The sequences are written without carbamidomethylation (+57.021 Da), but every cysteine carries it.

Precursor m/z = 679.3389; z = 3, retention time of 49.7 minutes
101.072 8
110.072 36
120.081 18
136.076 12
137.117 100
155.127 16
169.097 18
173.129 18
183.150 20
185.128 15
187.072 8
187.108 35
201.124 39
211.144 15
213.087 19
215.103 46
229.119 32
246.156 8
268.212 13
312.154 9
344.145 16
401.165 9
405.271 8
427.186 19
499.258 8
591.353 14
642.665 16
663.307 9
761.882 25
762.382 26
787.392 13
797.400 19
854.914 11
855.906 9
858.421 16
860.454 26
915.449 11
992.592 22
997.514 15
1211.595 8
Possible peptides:
1. VDIDAPDVDVHGPDWHLK[Label:13C(6)15N(2)]	near certain
Mods: a heavy SILAC label on K18 | Error: +2.9 ppm | Matched intensity: 58% | Bond coverage: 10 of 17 | Measured neutral mass: 2034.995 Da
Annotation: 110.072 Imm-H, 137.117 y1-H2O, 155.127 y1, 187.108 a2, 215.103 b2, 268.212 y2, 312.154 internal-PDV, 344.145 internal-DID, 405.271 y3, 427.186 internal-PDVD, 499.258 y8 2+, 591.353 y4, 663.307 internal-PDVDVH, 761.882 y13 2+, 762.382 y13 2+ M+1, 797.400 y14 2+, 854.914 y15 2+, 860.454 y7, 997.514 y8

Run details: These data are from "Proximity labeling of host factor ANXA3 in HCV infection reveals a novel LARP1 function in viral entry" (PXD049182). Conditions of this sample: organism: Homo sapiens; hepatitis C virus; strain: Huh7.5; material: cell lysate streptavidin pull-down; extract: biotinylated proteins, streptavidin enrichment, in-gel trypsin digest. The proteins underwent trypsin digestion. Mass spectrometer Q Exactive, fragmentation HCD.